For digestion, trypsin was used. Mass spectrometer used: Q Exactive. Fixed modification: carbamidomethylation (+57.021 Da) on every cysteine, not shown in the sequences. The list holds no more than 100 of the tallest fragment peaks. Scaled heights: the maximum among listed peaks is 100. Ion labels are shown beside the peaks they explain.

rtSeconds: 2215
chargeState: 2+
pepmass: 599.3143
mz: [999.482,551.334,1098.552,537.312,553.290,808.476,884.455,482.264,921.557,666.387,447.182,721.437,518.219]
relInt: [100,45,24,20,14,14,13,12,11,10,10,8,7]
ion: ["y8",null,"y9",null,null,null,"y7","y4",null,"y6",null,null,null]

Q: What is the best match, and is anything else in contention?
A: VVDW(+31.99)LASTFK, fairly confident